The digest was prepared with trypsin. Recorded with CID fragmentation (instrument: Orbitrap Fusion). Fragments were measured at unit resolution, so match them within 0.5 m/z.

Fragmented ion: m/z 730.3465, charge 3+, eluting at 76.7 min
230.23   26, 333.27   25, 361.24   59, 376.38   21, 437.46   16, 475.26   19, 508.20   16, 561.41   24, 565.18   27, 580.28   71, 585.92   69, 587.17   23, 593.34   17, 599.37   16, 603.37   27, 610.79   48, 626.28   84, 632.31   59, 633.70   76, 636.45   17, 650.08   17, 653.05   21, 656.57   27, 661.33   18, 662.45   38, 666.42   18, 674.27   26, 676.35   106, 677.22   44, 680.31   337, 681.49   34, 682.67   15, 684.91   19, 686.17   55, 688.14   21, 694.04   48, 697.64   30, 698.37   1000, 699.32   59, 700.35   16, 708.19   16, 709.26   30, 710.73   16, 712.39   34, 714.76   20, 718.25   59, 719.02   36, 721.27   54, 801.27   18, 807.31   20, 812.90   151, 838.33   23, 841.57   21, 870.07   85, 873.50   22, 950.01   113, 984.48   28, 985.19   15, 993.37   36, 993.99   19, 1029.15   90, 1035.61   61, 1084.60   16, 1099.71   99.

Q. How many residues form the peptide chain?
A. Peptide length = 16 residues.

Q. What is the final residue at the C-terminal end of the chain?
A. Residue: asparagine (N).

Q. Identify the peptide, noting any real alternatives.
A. [TMT6plex]-K[TMT6plex]VC[Carbamidomethyl]EGSTMLC[Carbamidomethyl]GGC[Carbamidomethyl]SAN
Confidence: 99%

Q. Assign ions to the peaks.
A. 565.18 y6; 610.79 b7(2+); 676.35 b8(2+); 812.90 b10(2+); 838.33 y8; 841.57 b11(2+); 870.07 b12(2+); 950.01 b13(2+); 993.37 b14(2+); 1029.15 b15(2+)

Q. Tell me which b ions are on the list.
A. b7, b8, b10, b11, b12, b13, b14 and b15.

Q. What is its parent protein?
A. WSC domain-containing protein (PAPYR_10988, A0ABQ8U7M6), residues 99 to 114.

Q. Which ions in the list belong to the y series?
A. y6 and y8.

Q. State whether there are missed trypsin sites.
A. The sequence shows 1: after K1.